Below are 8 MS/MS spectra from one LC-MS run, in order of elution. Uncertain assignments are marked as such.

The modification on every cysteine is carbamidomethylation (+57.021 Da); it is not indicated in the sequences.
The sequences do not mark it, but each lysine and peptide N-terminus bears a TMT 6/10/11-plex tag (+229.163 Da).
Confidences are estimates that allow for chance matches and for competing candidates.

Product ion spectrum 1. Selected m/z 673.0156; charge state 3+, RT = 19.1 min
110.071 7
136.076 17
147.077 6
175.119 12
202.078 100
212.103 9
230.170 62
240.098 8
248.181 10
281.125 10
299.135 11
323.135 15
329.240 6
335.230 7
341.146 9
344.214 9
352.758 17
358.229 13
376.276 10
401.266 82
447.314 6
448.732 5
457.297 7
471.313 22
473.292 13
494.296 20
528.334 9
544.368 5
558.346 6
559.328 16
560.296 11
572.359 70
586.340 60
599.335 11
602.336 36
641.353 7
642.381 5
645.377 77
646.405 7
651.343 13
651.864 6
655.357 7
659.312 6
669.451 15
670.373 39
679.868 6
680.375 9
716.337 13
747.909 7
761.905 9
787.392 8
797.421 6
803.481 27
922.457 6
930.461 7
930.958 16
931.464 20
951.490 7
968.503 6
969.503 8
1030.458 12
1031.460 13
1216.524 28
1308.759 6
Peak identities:
- 175.119: y1 +R
- 659.312: y5
- 716.337: y6 +G
- 1030.458: y9 +GQE
- 1216.524: y11 +AD
- 329.240: b1 +V
- 401.266: b3++ +KN(deam)
- 494.296: b5++ +AD
- 679.868: b9++
- 136.076: imm. Y
- 230.170: tag ion
- 680.375: b9++ isotope
- 1031.460: y9 isotope
Leading candidate: VKN(deam)ADGQEGYAYSR [possible]

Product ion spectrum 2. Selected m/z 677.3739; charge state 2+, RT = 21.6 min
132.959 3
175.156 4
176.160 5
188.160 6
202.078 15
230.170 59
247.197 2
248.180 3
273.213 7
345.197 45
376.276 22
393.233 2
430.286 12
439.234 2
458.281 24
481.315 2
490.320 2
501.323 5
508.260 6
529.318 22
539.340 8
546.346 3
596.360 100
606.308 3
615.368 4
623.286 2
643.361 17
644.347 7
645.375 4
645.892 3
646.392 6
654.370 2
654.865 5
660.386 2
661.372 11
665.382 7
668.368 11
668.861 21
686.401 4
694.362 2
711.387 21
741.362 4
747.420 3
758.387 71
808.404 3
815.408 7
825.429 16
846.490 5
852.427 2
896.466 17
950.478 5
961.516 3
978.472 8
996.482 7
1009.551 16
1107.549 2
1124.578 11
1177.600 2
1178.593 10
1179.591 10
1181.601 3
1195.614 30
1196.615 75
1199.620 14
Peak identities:
- 376.276: y1 +K
- 539.340: y2 +Y
- 596.360: y3 +G
- 711.387: y4 +N(deam)
- 825.429: y5 +N
- 896.466: y6 +A
- 1009.551: y7 +L
- 345.197: b1 +D
- 458.281: b2 +L
- 529.318: b3 +A
- 643.361: b4 +N
- 758.387: b5 +N(deam)
- 815.408: b6 +G
- 978.472: b7 +Y
- 694.362: y4-NH3
- 808.404: y5-NH3
- 741.362: b5-NH3
- 430.286: a2
- 501.323: a3
- 615.368: a4
- 950.478: a7
- 668.368: p-H2O++
- 668.861: p-NH3++
- 230.170: tag ion
Leading candidate: DLANN(deam)GYK [confident]

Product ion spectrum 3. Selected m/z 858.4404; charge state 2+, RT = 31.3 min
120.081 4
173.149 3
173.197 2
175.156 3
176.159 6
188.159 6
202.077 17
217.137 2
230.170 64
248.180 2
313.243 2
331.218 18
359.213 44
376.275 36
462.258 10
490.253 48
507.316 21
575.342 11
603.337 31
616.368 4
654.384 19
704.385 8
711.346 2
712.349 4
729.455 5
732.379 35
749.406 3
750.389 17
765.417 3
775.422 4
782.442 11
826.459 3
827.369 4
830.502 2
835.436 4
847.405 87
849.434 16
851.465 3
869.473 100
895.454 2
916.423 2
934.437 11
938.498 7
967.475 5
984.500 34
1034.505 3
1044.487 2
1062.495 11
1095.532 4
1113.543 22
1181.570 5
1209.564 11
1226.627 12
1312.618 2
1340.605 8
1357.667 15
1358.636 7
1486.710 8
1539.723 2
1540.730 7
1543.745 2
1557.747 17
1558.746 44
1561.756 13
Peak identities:
- 376.275: y1 +K
- 507.316: y2 +M
- 654.384: y3 +F
- 782.442: y4 +Q
- 869.473: y5 +S
- 984.500: y6 +N(deam)
- 1113.543: y7 +E
- 1226.627: y8 +I
- 1357.667: y9 +M
- 359.213: b1 +E
- 490.253: b2 +M
- 603.337: b3 +I
- 732.379: b4 +E
- 847.405: b5 +N(deam)
- 934.437: b6 +S
- 1062.495: b7 +Q
- 1209.564: b8 +F
- 1340.605: b9 +M
- 765.417: y4-NH3
- 851.465: y5-H2O
- 967.475: y6-NH3
- 1095.532: y7-H2O
- 916.423: b6-H2O
- 1044.487: b7-H2O
- 331.218: a1
- 462.258: a2
- 575.342: a3
- 704.385: a4
- 1034.505: a7
- 1181.570: a8
- 1312.618: a9
- 849.434: p-H2O++
- 120.081: imm. F
- 230.170: tag ion
Leading candidate: EMIEN(deam)SQFMK [confident]

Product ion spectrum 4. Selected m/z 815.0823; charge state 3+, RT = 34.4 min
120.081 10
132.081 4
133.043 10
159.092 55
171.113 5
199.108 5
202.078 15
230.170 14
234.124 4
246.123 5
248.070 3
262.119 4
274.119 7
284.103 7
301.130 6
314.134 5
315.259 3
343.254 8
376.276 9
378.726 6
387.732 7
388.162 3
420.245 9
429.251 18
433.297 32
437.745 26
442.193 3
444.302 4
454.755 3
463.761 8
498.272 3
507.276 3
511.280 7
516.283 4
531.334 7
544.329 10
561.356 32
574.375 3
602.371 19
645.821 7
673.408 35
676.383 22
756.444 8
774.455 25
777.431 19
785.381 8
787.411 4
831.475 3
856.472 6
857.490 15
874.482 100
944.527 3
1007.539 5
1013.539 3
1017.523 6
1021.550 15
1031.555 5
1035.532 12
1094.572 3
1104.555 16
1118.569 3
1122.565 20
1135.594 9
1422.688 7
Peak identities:
- 376.276: y1 +K
- 433.297: y2 +G
- 561.356: y3 +Q
- 676.383: y4 +D
- 777.431: y5 +T
- 874.482: y6 +P
- 437.745: y6++
- 1021.550: y7 +F
- 511.280: y7++
- 1135.594: y8 +N
- 343.254: b1 +I
- 444.302: b2 +T
- 531.334: b3 +S
- 602.371: b4 +A
- 673.408: b5 +A
- 774.455: b6 +T
- 1035.532: b8 +TC
- 1122.565: b9 +S
- 1422.688: b11 +WN
- 544.329: y3-NH3
- 856.472: y6-H2O
- 1118.569: y8-NH3
- 756.444: b6-H2O
- 857.490: b7-H2O
- 1017.523: b8-H2O
- 1104.555: b9-H2O
- 315.259: a1
- 574.375: a4
- 1007.539: a8
- 1094.572: a9
- 171.113: int(PT-CO)
- 199.108: int(PT)
- 234.124: int(NF-CO)
- 246.123: int(SW-CO)
- 248.070: int(CS)
- 262.119: int(NF)
- 274.119: int(SW)
- 301.130: int(WN)
- 314.134: int(PTD)
- 388.162: int(SWN)
- 442.193: int(PTDQ)
- 120.081: imm. F
- 133.043: imm. C(cam)
- 159.092: imm. W
- 230.170: tag ion
Leading candidate: ITSAATTCSWNFPTDQGK [confident]

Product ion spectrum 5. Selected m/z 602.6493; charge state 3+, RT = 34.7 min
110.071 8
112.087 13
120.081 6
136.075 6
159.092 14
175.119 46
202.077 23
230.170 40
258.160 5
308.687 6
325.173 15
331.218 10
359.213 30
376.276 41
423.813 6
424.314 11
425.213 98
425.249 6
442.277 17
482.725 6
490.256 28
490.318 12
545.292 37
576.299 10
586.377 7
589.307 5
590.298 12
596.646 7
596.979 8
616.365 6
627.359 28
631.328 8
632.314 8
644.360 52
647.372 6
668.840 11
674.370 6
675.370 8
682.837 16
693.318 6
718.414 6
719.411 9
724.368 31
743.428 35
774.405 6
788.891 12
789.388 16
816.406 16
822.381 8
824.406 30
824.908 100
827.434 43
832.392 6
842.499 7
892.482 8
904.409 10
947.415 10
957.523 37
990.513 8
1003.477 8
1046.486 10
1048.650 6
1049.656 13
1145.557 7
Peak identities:
- 175.119: y1 +R
- 442.277: y4 +PLG
- 627.359: y6 +GQ
- 425.213: y8++ +AE(na)
- 482.725: y9++ +D
- 631.328: y12++ +VVV
- 724.368: y13++ +W
- 359.213: b1 +E
- 545.292: b2 +W
- 644.360: b3 +V
- 743.428: b4 +V
- 842.499: b5 +V
- 957.523: b6 +D
- 425.249: y4-NH3
- 832.392: y8-NH3
- 947.415: y9-NH3
- 1046.486: y10-NH3
- 1145.557: y11-NH3
- 331.218: a1
- 616.365: a3
- 596.646: p-H2O+++
- 596.979: p-NH3+++
- 112.087: imm. R-NH3
- 159.092: imm. W
- 230.170: tag ion
Leading candidate: EWVVVDAEGQPLGR + a sodium ion in place of a proton (+21.982 Da) (site open) [probable]

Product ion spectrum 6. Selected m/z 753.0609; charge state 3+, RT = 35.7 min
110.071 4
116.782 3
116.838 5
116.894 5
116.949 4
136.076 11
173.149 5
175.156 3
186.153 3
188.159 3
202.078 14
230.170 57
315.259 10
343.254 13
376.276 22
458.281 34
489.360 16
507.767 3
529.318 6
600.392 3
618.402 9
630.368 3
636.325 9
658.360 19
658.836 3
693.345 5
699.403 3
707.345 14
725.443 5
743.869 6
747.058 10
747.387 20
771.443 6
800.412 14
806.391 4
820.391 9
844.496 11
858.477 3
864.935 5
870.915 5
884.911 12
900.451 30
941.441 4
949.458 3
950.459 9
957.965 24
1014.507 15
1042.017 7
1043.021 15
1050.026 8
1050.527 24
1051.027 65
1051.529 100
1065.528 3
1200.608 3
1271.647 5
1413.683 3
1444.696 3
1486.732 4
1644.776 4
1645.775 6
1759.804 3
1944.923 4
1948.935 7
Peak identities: no assignments
Leading candidate: unknown

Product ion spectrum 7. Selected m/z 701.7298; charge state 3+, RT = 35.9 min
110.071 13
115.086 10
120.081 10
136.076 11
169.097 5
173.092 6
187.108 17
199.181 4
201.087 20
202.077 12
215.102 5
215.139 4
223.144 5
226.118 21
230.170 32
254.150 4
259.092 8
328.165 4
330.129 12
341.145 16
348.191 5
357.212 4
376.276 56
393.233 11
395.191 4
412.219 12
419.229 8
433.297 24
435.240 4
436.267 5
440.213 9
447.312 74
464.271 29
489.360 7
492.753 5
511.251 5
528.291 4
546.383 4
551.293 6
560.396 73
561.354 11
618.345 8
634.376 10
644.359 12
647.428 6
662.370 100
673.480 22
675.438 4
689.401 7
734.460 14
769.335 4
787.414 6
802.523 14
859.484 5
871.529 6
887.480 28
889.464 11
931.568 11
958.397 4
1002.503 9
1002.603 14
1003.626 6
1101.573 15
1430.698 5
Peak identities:
- 376.276: y1 +K
- 447.312: y2 +A
- 560.396: y3 +I
- 673.480: y4 +I
- 802.523: y5 +E
- 931.568: y6 +E
- 1002.603: y7 +A
- 393.233: b1 +Y
- 464.271: b2 +A
- 662.370: b4 +PT
- 887.480: b6 +PQ
- 1002.503: b7 +N(deam)
- 1101.573: b8 +V
- 1430.698: b11 +AEE
- 644.359: b4-H2O
- 634.376: a4
- 859.484: a6
- 169.097: int(AP)
- 173.092: int(AE-CO)
- 187.108: int(N(deam)V-CO)
- 201.087: int(AE)
- 215.102: int(N(deam)V)
- 226.118: int(PQ)
- 259.092: int(EE)
- 330.129: int(AEE)
- 341.145: int(PQN(deam))
- 440.213: int(PQN(deam)V)
- 511.251: int(PQN(deam)VA)
- 136.076: imm. Y
- 230.170: tag ion
Leading candidate: YAPTPQN(deam)VAEEIIAK [confident]

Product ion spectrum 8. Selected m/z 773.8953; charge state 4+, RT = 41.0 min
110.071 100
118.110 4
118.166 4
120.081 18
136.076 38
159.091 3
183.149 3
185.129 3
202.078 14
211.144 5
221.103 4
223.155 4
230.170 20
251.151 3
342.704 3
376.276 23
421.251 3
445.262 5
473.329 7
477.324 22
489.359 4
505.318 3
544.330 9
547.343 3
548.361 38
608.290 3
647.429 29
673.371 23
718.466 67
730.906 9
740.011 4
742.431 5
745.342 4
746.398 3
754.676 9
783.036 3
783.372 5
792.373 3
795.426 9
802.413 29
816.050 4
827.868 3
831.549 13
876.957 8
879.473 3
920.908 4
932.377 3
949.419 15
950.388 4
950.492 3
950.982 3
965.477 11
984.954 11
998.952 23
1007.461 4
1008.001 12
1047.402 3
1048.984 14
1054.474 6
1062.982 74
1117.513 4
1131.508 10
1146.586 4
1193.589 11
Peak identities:
- 376.276: y1 +K
- 477.324: y2 +T
- 548.361: y3 +A
- 647.429: y4 +V
- 718.466: y5 +A
- 831.549: y6 +I
- 795.426: y13++
- 876.957: y14++ +Y
- 950.492: y15++ +F
- 1008.001: y16++ +D
- 445.262: b2 +SQ
- 544.330: b3 +V
- 673.371: b4 +E
- 802.413: b5 +E
- 965.477: b6 +Y
- 1193.589: b8 +LD
- 1131.508: b17++
- 185.129: int(IA)
- 223.155: int(HI-CO)
- 251.151: int(HI)
- 110.071: imm. H
- 120.081: imm. F
- 136.076: imm. Y
- 230.170: tag ion
Leading candidate: SQVEEYLDFYEGEGVQHIAVATK + a sodium ion in place of a proton (+21.982 Da) (site open) [probable]

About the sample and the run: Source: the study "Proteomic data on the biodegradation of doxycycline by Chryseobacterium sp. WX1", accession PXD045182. organism=Chryseobacterium sp. P567. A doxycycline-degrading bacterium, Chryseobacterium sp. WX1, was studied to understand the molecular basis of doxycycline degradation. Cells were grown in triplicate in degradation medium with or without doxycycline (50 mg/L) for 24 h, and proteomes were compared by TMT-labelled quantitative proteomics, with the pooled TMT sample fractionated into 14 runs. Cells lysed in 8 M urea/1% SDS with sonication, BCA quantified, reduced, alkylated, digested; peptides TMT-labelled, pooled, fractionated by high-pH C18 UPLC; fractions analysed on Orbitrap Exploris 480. Recorded for this sample: strain: WX1; material: cells; time: 24 h; medium: doxycycline degradation medium. Enzyme: trypsin. Mass spectrometer: Orbitrap Exploris 480. Fragmentation method: HCD.